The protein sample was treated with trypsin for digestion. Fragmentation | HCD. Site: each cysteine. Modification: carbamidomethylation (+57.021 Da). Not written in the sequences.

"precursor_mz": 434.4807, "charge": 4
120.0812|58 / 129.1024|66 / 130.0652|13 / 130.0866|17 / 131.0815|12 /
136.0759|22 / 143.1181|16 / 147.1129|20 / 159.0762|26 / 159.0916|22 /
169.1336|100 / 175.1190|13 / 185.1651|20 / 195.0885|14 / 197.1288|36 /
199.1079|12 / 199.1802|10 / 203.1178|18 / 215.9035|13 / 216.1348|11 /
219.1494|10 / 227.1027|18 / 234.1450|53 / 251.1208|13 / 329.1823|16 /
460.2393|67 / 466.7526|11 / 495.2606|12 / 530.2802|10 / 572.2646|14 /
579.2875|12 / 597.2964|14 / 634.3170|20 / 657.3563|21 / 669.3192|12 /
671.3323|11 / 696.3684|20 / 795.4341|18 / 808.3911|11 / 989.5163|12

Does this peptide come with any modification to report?
No, nothing to report.

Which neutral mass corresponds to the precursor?
1733.894 Da, calculated as (m/z − 1.00728) × 4.

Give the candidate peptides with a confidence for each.
TGIPVFMGHVVHPESK 0.99

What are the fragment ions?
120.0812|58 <imm F> / 129.1024|66 <y1-H2O> / 130.0652|13 <?> / 130.0866|17 <y1-NH3> / 131.0815|12 <a2> /
136.0759|22 <?> / 143.1181|16 <?> / 147.1129|20 <y1> / 159.0762|26 <b2> / 159.0916|22 <?> /
169.1336|100 <int. PV-CO> / 175.1190|13 <?> / 185.1651|20 <?> / 195.0885|14 <int. GH> / 197.1288|36 <int. PV> /
199.1079|12 <int. PE-CO> / 199.1802|10 <?> / 203.1178|18 <?> / 215.9035|13 <?> / 216.1348|11 <y2-H2O> /
219.1494|10 <?> / 227.1027|18 <int. PE> / 234.1450|53 <y2> / 251.1208|13 <?> / 329.1823|16 <?> /
460.2393|67 <y4> / 466.7526|11 <y8++> / 495.2606|12 <y9++> / 530.2802|10 <?> / 572.2646|14 <?> /
579.2875|12 <y5-H2O> / 597.2964|14 <y5> / 634.3170|20 <y11++> / 657.3563|21 <?> / 669.3192|12 <int. PVFMGH> /
671.3323|11 <?> / 696.3684|20 <y6> / 795.4341|18 <y7> / 808.3911|11 <?> / 989.5163|12 <y9>